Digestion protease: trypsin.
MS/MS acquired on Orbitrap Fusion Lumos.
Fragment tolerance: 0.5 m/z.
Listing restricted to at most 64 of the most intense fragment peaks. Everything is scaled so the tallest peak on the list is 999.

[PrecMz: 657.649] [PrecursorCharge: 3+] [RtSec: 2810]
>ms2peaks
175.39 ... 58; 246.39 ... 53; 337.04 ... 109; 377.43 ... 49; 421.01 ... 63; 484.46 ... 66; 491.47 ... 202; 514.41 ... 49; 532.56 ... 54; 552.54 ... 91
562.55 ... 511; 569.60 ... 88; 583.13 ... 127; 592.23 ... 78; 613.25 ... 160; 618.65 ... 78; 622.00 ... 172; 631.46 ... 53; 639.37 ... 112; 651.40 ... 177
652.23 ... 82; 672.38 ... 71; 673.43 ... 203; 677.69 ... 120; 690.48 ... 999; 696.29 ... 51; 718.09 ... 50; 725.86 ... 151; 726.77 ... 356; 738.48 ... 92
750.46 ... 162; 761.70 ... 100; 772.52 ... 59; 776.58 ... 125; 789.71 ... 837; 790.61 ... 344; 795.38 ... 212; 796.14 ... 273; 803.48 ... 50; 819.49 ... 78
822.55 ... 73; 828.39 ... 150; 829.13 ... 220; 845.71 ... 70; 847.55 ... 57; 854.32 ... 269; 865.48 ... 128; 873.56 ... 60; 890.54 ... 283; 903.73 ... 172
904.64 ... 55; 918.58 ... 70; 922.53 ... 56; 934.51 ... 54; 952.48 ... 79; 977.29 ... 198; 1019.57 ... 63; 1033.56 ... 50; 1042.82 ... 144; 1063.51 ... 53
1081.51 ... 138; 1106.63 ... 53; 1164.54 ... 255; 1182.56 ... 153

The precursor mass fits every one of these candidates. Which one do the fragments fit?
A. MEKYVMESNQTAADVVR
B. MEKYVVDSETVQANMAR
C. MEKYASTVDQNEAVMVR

Option B: MEKYVVDSETVQANMAR. Totals of matched b and y ions: 3 for A, 18 for B and 3 for C.

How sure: firm, 99%
Assignments: y1 175.39 | y3 377.43 | y4 491.47 | y5 562.55 | y6 690.48 | y7 789.71 | y8 890.54 | y9 1019.57 | y10 1106.63 | b4 552.54 | b5 651.40 | b6 750.46 | b7 865.48 | b8 952.48 | b9 1081.51 | b10 1182.56 | y6-H2O 672.38 | y6-NH3 673.43 | y7-NH3 772.52 | y8-NH3 873.56 | b8-H2O 934.51 | b9-H2O 1063.51 | b10-H2O 1164.54 | b10-H2O^2 583.13 | b5 isotope 652.23 | y7 isotope 790.61